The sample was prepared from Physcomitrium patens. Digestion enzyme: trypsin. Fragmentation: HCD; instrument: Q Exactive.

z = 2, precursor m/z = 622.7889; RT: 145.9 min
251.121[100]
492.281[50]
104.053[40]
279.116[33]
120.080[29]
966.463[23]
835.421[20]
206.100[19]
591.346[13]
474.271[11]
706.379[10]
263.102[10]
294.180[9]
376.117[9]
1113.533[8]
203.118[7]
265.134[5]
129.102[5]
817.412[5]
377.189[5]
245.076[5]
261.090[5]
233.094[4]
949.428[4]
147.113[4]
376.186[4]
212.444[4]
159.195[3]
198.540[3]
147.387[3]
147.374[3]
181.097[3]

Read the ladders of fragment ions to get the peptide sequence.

For precursor m/z 622.7889 and charge 2+: neutral mass 1243.563 Da.

In the y series, reading runs from the C-terminus and begins at water plus a proton (19.018):
y1 147.113: +128.095 = K
y2 294.180: +147.067 = F
y4 492.281: +198.101 = a mass that would fit P + T
y5 591.346: +99.065 = V
y6 706.379: +115.033 = D
y7 835.421: +129.042 = E
y8 966.463: +131.042 = M
y9 1113.533: +147.070 = F
Last y ion to whole peptide (MH+): 131.04 = M

Combined: MFMEDV[198.101 Da]FK. These steps give only the mass of each gap.

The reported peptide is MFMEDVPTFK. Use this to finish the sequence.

The gap of 198.101 is PT, calculated 198.100.
Peptide mass: 1243.562 Da (calculated).

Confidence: 99%
Fragment annotation: a2 at 251.121; y4 at 492.281; Imm-M at 104.053; b2 at 279.116; Imm-F at 120.080; y8 at 966.463; y7 at 835.421; y5 at 591.346; y4-H2O at 474.271; y6 at 706.379; y2 at 294.180; internal MED at 376.117; y9 at 1113.533; y1-H2O at 129.102; y7-H2O at 817.412; internal ED at 245.076; internal ME at 261.090; internal ME-CO at 233.094; y8-NH3 at 949.428; y1 at 147.113